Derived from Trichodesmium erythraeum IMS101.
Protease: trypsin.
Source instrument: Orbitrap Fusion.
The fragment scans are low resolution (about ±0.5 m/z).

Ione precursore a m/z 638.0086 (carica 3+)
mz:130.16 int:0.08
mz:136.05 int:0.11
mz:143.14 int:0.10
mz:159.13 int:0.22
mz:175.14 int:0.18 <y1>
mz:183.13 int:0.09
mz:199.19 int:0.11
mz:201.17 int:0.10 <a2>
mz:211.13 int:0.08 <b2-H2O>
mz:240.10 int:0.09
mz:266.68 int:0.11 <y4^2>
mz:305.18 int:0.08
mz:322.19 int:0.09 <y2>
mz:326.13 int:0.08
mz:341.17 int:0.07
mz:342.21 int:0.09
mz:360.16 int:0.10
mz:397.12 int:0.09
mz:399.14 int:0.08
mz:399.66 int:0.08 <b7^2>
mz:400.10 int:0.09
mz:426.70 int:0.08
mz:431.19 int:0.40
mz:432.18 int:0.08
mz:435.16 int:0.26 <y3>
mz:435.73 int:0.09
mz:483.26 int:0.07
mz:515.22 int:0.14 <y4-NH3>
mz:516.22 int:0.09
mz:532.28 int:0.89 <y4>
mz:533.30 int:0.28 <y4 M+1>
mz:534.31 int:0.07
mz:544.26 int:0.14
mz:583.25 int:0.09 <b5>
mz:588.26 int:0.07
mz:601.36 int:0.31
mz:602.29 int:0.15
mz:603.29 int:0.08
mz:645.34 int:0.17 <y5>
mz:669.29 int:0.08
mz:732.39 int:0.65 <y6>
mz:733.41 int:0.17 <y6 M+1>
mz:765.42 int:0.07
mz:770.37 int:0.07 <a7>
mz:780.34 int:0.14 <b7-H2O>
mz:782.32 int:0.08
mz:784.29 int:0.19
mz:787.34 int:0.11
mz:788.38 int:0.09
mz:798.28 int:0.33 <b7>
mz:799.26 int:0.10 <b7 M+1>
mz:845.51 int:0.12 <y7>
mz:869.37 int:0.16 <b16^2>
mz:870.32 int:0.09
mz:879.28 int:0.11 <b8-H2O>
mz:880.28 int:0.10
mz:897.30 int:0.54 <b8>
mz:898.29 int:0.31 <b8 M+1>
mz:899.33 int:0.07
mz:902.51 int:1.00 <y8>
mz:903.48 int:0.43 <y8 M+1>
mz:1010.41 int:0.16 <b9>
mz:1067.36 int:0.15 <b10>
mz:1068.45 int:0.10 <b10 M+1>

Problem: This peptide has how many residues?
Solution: Residues: 17.

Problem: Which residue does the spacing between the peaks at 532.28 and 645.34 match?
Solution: Peak-to-peak difference 113.06; matches leucine or isoleucine (L/I), residue mass 113.08.

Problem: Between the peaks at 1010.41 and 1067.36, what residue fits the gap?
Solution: Observed 56.95, residue mass 57.02, matched to glycine (G).

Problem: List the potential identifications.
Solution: {"IDGC[Carbamidomethyl]HTNVIGLSLPLFR": "99%"}

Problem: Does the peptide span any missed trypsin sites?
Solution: Zero missed sites.

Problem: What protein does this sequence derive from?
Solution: Nucleoside triphosphate pyrophosphatase (Tery_0163, Q11A17), residues 174 to 190.